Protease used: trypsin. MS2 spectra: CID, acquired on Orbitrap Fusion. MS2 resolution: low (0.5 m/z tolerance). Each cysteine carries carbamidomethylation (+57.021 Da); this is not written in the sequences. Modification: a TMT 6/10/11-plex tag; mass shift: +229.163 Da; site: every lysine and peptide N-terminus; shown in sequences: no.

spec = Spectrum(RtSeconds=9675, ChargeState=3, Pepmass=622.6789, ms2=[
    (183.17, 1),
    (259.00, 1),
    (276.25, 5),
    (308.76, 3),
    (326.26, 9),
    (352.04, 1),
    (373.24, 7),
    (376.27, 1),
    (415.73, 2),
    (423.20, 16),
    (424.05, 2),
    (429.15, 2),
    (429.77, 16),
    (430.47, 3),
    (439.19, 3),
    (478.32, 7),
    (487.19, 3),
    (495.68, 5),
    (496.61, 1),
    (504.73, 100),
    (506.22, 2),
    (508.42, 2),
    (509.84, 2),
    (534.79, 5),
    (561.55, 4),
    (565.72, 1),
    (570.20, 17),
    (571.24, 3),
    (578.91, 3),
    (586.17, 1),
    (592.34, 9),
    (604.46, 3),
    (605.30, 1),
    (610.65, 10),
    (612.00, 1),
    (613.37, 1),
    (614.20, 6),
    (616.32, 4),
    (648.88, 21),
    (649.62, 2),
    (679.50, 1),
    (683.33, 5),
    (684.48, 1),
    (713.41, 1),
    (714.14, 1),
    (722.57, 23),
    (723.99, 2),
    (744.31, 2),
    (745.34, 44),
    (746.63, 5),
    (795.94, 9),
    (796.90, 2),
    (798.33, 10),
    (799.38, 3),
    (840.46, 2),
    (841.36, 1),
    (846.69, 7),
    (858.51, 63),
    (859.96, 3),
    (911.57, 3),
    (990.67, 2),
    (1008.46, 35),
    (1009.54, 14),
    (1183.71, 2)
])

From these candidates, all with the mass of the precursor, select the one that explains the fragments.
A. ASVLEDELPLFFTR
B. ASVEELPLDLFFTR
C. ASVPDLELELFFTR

(B)
Counting the matched b and y ions gives 6 for A, 14 for B and 6 for C.

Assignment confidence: very strong
Explained peaks:
504.73: y(8)++
858.51: b(6)
745.34: b(5)
1008.46: y(8)
722.57: b(11)++
648.88: b(10)++
570.20: y(4)
423.20: y(3)
429.77: b(6)++
1009.54: y(8) M+1
798.33: y(6)
795.94: b(12)++
592.34: b(9)++
478.32: b(7)++
495.68: y(8)-H2O++
683.33: y(5)
276.25: y(2)
534.79: b(8)++
561.55: y(9)++
616.32: b(4)
911.57: y(7)
571.24: y(4) M+1
487.19: b(3)
799.38: y(6) M+1
424.05: y(3) M+1
684.48: y(5) M+1